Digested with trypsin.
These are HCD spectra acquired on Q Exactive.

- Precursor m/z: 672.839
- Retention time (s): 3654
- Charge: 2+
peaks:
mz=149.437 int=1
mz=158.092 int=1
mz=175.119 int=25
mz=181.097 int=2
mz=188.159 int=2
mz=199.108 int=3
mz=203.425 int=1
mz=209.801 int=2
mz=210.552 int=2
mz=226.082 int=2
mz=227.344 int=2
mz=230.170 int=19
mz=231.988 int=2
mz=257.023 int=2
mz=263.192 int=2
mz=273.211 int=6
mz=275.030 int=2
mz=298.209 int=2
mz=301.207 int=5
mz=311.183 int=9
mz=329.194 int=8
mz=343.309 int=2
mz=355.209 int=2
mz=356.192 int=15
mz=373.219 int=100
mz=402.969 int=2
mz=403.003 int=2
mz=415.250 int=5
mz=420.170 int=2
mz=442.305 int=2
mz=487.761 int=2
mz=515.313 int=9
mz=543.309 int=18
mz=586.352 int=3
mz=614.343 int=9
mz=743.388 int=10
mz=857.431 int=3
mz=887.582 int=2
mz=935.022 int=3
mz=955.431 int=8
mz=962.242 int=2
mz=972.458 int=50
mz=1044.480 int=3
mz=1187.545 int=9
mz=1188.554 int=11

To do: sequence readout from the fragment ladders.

The precursor at m/z 672.839 with charge 2+ has a neutral mass of 1343.663 Da.

b series read N-terminus first; origin at a proton (1.007):
b1 301.207: +300.200 = A with the terminal +229.16
b2 415.250: +114.043 = N
b3 543.309: +128.059 = Q
b4 614.343: +71.034 = A
b5 743.388: +129.045 = E
b6 857.431: +114.043 = N
b7 972.458: +115.027 = D
The whole peptide (MH+ - H2O) lies 354.20 above the last b ion, matching a gap, not read here

These steps get as far as (tmt)-ANQAEND[354.20 Da], leaving the gaps open.

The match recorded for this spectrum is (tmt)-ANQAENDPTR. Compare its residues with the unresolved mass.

The gap of 354.20 is PTR, calculated 354.202.
Calculated mass 1343.663 Da; observed 1343.663 Da.

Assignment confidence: very high, 99%
Marked peaks: 175.119 is y1, 373.219 is y3, 301.207 is b1, 415.250 is b2, 543.309 is b3, 614.343 is b4, 743.388 is b5, 857.431 is b6, 972.458 is b7, 158.092 is y1-NH3, 355.209 is y3-H2O, 356.192 is y3-NH3, 955.431 is b7-NH3, 273.211 is a1, 515.313 is a3, 586.352 is a4, 181.097 is PT-H2O internal, 199.108 is PT internal, 230.170 is tag ion